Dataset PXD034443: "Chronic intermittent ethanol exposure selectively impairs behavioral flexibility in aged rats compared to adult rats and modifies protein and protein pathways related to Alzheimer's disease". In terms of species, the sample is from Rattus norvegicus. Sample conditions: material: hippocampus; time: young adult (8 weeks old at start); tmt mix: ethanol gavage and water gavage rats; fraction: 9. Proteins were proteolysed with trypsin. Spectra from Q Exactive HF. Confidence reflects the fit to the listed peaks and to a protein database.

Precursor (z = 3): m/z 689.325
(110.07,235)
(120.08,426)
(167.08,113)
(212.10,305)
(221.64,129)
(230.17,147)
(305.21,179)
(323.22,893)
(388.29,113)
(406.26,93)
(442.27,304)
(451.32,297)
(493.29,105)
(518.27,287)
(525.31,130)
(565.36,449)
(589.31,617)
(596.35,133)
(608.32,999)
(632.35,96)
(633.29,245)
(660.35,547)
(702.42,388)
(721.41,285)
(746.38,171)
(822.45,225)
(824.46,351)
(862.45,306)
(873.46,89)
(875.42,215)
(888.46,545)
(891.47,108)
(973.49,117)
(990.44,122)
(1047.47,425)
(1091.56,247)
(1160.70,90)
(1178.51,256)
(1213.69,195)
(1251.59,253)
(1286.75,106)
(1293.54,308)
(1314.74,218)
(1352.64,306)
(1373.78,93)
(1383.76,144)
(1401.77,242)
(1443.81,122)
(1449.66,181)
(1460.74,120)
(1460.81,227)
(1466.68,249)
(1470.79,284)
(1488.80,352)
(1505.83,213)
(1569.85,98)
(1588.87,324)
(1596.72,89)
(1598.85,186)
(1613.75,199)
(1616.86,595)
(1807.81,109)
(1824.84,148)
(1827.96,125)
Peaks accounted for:
* 589.31 = b2
* 660.35 = b3
* 888.46 = b5
* 1047.47 = y9
* 824.46 = b5-CH4SO
* 1293.54 = y11
* 442.27 = b1
* 518.27 = y4
* 1178.51 = y10
* 633.29 = y5
* 110.07 = imm H
* 875.42 = y7
* 305.21 = cleaved tag
* 746.38 = y6
* 596.35 = b3-CH4SO
* 525.31 = b2-CH4SO
* 221.64 = b1++
* 990.44 = y8
* 632.35 = a3
Likeliest peptide: (+304.21)-HM(+15.99)ALDMGN(+0.98)EIDTQNR
Confidence in the match: 0.99
Molecular formula: C77[13C]7H137N23[15N]2O31S2
Theoretical neutral mass: 2064.9529 Da
Intensity explained: 33%
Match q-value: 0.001
Species: Rattus norvegicus
Precursor neutral mass: 2064.953 Da